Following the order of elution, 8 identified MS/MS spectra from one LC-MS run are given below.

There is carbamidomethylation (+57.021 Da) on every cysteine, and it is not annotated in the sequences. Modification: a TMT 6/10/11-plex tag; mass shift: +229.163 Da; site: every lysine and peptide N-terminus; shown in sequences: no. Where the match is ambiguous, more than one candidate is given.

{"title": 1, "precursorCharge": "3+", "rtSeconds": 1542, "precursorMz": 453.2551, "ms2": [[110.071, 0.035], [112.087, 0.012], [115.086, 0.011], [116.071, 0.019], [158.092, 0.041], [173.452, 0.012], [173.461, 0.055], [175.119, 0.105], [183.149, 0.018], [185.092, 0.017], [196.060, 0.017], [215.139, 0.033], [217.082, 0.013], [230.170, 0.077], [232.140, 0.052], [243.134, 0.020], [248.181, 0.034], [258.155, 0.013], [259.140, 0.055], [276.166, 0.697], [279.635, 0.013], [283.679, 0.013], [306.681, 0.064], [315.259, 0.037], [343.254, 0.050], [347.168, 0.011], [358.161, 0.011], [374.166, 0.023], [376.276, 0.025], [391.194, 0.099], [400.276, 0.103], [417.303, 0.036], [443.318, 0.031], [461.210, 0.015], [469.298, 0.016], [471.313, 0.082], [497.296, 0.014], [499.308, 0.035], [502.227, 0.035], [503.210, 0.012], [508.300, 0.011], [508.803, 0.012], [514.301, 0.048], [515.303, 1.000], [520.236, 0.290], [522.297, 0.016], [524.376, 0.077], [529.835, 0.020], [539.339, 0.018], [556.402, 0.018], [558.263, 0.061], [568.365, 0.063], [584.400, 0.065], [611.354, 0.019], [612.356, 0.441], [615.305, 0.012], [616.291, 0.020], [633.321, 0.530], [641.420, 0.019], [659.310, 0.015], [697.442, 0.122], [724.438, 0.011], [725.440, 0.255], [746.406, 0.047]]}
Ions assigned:
175.119 → y1
276.166 → y2
391.194 → y3
520.236 → y4
633.321 → y5
746.406 → y6
343.254 → b1
400.276 → b2
515.303 → b3
612.356 → b4
725.440 → b5
158.092 → y1-NH3
258.155 → y2-H2O
259.140 → y2-NH3
374.166 → y3-NH3
502.227 → y4-H2O
503.210 → y4-NH3
615.305 → y5-H2O
616.291 → y5-NH3
497.296 → b3-H2O
315.259 → a1
697.442 → a5
215.139 → int(LE-CO)
217.082 → int(DT)
243.134 → int(LE)
358.161 → int(LED)
112.087 → R-NH3 immonium
230.170 → whole tag
Sequences that fit:
  IGDPLLEDTR, near certain
Mass error: -1.3 ppm; Explained intensity: 79%; From protein: 4-trimethylaminobutyraldehyde dehydrogenase (ALDH9A1, P49189)

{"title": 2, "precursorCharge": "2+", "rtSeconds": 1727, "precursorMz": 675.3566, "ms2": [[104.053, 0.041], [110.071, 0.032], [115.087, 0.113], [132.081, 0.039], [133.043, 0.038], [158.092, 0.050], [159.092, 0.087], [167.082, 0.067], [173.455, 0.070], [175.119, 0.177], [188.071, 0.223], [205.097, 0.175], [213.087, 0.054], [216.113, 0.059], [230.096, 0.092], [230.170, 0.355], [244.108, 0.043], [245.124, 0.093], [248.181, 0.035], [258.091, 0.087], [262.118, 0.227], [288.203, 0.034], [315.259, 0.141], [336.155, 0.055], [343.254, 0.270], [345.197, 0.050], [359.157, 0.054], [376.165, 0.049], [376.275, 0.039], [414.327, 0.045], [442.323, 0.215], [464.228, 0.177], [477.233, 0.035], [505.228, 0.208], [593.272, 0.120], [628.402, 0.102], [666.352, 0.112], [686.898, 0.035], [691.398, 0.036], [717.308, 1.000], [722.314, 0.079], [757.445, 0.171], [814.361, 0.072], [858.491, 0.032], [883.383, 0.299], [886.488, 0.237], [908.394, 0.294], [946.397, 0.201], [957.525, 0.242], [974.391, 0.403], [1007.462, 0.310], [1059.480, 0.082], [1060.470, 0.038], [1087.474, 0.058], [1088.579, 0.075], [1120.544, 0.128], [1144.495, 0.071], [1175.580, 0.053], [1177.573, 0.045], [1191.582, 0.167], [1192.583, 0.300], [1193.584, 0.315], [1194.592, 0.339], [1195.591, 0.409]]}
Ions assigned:
175.119 → y1
464.228 → y4
593.272 → y5
722.314 → y6
908.394 → y7
1007.462 → y8
343.254 → b1
442.323 → b2
628.402 → b3
757.445 → b4
886.488 → b5
957.525 → b6
158.092 → y1-NH3
245.124 → y2-NH3
376.165 → y3-NH3
315.259 → a1
414.327 → a2
858.491 → a5
666.352 → p-H2O 2+
104.053 → M immonium
159.092 → W immonium
230.170 → whole tag
Sequences that fit:
  LVWEEAMSR, near certain
Mass error: -1.9 ppm; Explained intensity: 36%; From protein: Extracellular matrix protein 1 (ECM1, Q16610)
Likely co-fragmented peptide: DCPDPCIGW [z=2] - y1 205.097, y2 262.118, b2 505.228, b4 717.308, b5 814.361, b6 974.391, b7 1087.474, b8 1144.495

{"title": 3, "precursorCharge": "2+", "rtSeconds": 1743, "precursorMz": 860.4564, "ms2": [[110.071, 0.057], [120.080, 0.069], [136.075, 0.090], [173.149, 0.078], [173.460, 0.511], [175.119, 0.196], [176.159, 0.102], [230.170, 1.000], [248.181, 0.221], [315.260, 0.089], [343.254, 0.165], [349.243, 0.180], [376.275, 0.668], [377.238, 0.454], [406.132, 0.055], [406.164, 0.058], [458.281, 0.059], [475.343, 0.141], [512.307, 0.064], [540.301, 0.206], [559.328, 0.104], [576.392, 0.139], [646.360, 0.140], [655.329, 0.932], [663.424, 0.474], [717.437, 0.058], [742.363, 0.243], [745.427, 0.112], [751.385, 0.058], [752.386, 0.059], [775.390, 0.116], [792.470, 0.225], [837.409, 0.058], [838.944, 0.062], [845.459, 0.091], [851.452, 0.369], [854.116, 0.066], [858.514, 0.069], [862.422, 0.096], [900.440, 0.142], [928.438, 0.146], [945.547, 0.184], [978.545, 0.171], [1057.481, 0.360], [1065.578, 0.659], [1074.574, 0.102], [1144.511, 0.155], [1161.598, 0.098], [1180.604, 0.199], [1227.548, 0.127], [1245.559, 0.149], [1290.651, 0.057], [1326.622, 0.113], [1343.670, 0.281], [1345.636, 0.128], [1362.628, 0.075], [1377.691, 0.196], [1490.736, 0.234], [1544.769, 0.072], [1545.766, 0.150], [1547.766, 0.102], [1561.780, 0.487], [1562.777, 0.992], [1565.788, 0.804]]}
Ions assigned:
376.275 → y1
475.343 → y2
576.392 → y3
663.424 → y4
792.470 → y5
978.545 → y6
1065.578 → y7
1180.604 → y8
1343.670 → y9
377.238 → b1
540.301 → b2
655.329 → b3
742.363 → b4
928.438 → b5
1057.481 → b6
1144.511 → b7
1245.559 → b8
1227.548 → b8-H2O
1326.622 → b9-H2O
349.243 → a1
512.307 → a2
900.440 → a5
851.452 → p-H2O 2+
120.080 → F immonium
136.075 → Y immonium
230.170 → whole tag
Sequences that fit:
  FYDSWESTVK, near certain
Mass error: +3.6 ppm; Explained intensity: 55%; From protein: Serine/threonine-protein kinase WNK1 (WNK1, Q9H4A3)
Likely co-fragmented peptide: LSESVLSPPCFVR [z=2] - y1 175.119, b3 559.328, b4 646.360, b5 745.427, y6 775.390, b6 858.514, y7 862.422, b7 945.547, y9 1074.574, y11 1290.651, y12 1377.691

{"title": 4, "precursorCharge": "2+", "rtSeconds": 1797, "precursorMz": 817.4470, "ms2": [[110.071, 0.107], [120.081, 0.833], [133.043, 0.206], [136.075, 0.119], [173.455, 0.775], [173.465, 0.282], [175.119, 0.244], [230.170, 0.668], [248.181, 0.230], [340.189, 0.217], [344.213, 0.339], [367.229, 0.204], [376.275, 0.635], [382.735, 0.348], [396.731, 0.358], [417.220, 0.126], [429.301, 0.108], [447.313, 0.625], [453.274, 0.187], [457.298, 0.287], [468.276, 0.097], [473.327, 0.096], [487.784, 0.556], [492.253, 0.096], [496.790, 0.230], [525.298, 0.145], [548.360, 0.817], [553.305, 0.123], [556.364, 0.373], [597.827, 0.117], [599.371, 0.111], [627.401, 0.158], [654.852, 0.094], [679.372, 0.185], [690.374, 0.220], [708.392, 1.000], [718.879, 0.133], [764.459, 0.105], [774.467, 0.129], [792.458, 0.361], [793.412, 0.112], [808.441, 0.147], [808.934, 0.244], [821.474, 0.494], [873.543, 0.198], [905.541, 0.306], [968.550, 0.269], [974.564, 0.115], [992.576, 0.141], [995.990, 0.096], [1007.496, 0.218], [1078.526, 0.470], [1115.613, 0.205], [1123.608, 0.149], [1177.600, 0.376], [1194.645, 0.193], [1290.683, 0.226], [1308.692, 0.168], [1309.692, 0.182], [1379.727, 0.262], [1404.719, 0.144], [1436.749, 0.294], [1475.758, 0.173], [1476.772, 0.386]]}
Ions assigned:
175.119 → y1
417.220 → y4
1007.496 → y9
1078.526 → y10
1177.600 → y11
1290.683 → y12
344.213 → b1
457.298 → b2
556.364 → b3
627.401 → b4
774.467 → b5
873.543 → b6
429.301 → a2
808.441 → p-H2O 2+
808.934 → p-NH3 2+
120.081 → F immonium
230.170 → whole tag
Sequences that fit:
  NLVAFVSQEAGNR, near certain
Mass error: +0.5 ppm; Explained intensity: 29%; From protein: Proteasome assembly chaperone 3 (PSMG3, Q9BT73)

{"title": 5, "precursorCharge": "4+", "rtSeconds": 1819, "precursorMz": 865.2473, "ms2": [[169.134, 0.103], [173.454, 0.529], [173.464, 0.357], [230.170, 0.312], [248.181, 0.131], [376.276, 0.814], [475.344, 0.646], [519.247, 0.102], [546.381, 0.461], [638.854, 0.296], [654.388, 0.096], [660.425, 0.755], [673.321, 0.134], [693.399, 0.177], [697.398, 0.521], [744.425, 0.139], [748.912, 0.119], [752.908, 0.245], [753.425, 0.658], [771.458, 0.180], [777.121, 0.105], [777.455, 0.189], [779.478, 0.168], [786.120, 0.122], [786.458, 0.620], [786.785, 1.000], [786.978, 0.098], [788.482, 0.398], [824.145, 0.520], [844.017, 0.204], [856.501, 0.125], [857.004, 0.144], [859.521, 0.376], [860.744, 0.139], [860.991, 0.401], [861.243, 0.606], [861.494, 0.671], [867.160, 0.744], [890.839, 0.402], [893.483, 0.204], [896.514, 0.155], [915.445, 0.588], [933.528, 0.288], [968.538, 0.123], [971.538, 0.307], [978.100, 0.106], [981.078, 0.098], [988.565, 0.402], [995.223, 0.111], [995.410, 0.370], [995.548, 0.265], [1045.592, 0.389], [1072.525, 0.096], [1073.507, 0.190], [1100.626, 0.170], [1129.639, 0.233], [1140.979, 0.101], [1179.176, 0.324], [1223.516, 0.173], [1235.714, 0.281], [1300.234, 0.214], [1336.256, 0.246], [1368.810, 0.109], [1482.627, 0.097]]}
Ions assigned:
376.276 → y1
475.344 → y2
546.381 → y3
660.425 → y4
788.482 → y5
859.521 → y6
988.565 → y7
1368.810 → y11
638.854 → b7 2+
752.908 → b9 2+
981.078 → b11 2+
654.388 → b11 3+
1045.592 → b12 2+
697.398 → b12 3+
1129.639 → b14 2+
753.425 → b14 3+
1179.176 → b15 2+
786.458 → b15 3+
1235.714 → b16 2+
824.145 → b16 3+
1300.234 → b17 2+
867.160 → b17 3+
890.839 → b18 3+
933.528 → b19 3+
971.538 → b20 3+
995.223 → b21 3+
771.458 → y5-NH3
860.744 → p-H2O 4+
860.991 → p-NH3 4+
230.170 → whole tag
861.243 → p-NH3 4+ M+1
861.494 → p-NH3 4+ M+2
995.548 → b21 3+ M+1
Sequences that fit:
  QMSVKEDLDKVEPAVIEAQNAVK, near certain
Mass error: -2.1 ppm; Explained intensity: 66%; From protein: Cytoplasmic dynein 1 heavy chain 1 (DYNC1H1, Q14204)

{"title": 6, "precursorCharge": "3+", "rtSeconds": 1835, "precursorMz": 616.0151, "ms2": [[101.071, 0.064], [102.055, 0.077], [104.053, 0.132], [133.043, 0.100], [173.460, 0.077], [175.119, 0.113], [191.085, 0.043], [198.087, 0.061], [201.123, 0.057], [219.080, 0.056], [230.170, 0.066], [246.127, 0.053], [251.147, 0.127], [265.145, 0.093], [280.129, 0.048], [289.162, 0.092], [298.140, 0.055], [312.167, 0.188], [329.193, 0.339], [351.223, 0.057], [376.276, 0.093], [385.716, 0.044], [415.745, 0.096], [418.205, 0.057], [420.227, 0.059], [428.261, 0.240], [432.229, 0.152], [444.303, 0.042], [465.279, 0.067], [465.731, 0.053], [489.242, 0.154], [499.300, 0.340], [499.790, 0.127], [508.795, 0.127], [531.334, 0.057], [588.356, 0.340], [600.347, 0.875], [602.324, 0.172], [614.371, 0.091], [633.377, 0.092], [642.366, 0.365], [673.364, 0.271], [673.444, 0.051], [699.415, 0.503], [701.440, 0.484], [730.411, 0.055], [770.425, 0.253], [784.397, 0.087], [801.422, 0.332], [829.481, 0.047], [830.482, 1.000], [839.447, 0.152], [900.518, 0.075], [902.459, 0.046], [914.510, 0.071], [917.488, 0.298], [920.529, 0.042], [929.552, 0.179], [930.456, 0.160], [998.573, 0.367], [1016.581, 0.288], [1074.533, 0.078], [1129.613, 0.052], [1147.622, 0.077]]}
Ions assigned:
175.119 → y1
329.193 → y3
428.261 → y4
499.300 → y5
600.347 → y6
699.415 → y7
917.488 → y9
444.303 → b2
531.334 → b3
588.356 → b4
701.440 → b5
830.482 → b6
929.552 → b7
1016.581 → b8
1147.622 → b9
312.167 → y3-NH3
998.573 → b8-H2O
1129.613 → b9-H2O
673.444 → a5
191.085 → int(SM-CO)
201.123 → int(LS)
219.080 → int(SM)
102.055 → E immonium
104.053 → M immonium
230.170 → whole tag
Sequences that fit:
  TLSGLEVSMVTAVPGR, near certain
Mass error: +0.1 ppm; Explained intensity: 60%; From protein: Glutathione reductase, mitochondrial (GSR, P00390)
Likely co-fragmented peptide: DSPIQCIQAIAENR [z=3] - y2 289.162, y3 418.205, b2 432.229, y4 489.242, y5 602.324, b4 642.366, y6 673.364, b5 770.425, y7 801.422, y8 914.510, b6 930.456, y9 1074.533

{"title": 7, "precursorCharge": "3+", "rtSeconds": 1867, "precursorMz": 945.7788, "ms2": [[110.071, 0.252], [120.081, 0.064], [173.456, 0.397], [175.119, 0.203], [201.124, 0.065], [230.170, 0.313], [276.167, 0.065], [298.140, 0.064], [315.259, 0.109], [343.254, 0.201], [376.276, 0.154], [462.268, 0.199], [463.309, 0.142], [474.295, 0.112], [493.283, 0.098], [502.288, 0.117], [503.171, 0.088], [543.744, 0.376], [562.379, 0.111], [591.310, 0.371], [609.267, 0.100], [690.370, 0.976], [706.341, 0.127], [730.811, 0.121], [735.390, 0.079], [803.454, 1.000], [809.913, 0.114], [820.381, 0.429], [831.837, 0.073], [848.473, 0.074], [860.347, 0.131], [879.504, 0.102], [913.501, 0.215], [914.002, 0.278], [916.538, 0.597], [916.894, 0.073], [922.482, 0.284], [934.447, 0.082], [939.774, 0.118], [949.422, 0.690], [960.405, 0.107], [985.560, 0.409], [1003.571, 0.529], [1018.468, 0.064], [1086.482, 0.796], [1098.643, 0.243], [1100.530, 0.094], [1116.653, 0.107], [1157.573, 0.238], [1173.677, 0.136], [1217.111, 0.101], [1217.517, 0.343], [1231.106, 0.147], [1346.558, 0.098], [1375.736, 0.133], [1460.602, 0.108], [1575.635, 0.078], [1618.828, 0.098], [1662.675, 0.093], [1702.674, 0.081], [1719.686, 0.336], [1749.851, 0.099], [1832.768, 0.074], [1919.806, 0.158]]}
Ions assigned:
175.119 → y1
276.167 → y2
462.268 → y4
591.310 → y5
706.341 → y6
820.381 → y7
949.422 → y8
1086.482 → y9
543.744 → y9 2+
1217.517 → y10
609.267 → y10 2+
1346.558 → y11
1460.602 → y12
730.811 → y12 2+
1575.635 → y13
1662.675 → y14
831.837 → y14 2+
1719.686 → y15
860.347 → y15 2+
1832.768 → y16
916.894 → y16 2+
1919.806 → y17
960.405 → y17 2+
343.254 → b1
474.295 → b2
690.370 → b4
803.454 → b5
916.538 → b6
1003.571 → b7
1116.653 → b8
1173.677 → b9
1375.736 → b11
1618.828 → b13
1749.851 → b14
1702.674 → y15-NH3
985.560 → b7-H2O
1098.643 → b8-H2O
315.259 → a1
939.774 → p-H2O 3+
201.124 → int(IS)
110.071 → H immonium
230.170 → whole tag
Sequences that fit:
  IMTDIISIGSDNEMHENDESVTR, near certain
Mass error: -4.2 ppm; Explained intensity: 78%; From protein: Equatorin (EQTN, Q9NQ60)

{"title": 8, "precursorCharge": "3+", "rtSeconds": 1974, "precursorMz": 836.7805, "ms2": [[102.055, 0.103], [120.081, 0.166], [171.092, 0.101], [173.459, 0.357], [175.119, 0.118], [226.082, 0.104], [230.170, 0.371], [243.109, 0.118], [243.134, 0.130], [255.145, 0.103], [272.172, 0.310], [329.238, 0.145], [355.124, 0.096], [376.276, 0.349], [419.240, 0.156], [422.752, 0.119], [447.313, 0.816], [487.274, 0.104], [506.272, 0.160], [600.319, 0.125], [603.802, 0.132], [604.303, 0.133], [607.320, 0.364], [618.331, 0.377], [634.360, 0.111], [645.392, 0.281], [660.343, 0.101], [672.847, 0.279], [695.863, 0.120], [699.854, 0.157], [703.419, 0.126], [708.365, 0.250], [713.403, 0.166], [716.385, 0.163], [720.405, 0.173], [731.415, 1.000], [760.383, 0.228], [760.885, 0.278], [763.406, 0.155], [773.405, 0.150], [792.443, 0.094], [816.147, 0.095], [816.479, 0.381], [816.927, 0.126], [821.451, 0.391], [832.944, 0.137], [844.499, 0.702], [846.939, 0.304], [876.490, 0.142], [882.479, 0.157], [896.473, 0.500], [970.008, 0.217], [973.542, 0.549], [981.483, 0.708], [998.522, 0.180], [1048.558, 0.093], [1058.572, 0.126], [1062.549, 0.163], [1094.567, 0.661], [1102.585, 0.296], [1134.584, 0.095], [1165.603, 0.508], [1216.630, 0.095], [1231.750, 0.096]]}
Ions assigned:
376.276 → y1
634.360 → y3
763.406 → y4
876.490 → y5
716.385 → y10 2+
603.802 → b8 2+
660.343 → b9 2+
695.863 → b10 2+
760.383 → b11 2+
816.927 → b12 2+
102.055 → E immonium
120.081 → F immonium
230.170 → whole tag
604.303 → b8 2+ M+1
760.885 → b11 2+ M+1
Sequences that fit:
  RFEETGQELAELLEEEK, very likely
Mass error: +1.4 ppm; Explained intensity: 17%; From protein: ADP-ribosylation factor-like protein 3 (ARL3, P36405)

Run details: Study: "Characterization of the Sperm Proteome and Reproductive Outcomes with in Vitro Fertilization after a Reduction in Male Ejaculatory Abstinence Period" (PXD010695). The sample under study is from Homo sapiens. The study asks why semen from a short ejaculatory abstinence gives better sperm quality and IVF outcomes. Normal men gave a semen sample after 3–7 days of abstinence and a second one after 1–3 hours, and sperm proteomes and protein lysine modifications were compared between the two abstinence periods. Recorded for this sample: material: sperm from semen; clinical group: normal. Proteins were subjected to digestion with trypsin. The mass spectrometer used was Orbitrap Fusion, with HCD as the fragmentation method.